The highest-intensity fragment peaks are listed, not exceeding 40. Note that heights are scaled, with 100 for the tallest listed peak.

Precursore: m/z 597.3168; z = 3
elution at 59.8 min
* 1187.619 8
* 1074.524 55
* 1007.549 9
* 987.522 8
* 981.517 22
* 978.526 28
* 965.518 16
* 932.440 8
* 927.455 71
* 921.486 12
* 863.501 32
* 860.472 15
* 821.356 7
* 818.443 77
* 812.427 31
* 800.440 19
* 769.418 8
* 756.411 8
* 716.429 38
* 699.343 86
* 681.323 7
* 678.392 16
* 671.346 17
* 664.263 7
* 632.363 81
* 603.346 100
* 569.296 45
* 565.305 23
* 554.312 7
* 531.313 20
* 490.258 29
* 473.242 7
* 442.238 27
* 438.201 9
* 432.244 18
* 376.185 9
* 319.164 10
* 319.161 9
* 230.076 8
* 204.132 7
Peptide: no peptide assigned
Observed mass: 1788.929 Da
Seems to contain ions of: DGGFWTVIDGK/2 at m/z 597.80, with b3 230.08, y3 319.16, y4 432.24, y5 531.31, y6 632.36, y7 818.44

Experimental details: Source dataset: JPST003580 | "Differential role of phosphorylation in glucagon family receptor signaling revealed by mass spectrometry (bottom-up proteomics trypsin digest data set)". Derived from Homo sapiens. Sample details: strain: FreeStyle 293-F; material: cells; treatment: biotinylated GCGR antagonist; dose: 1 µM; time: 10 min. The digest was prepared with trypsin.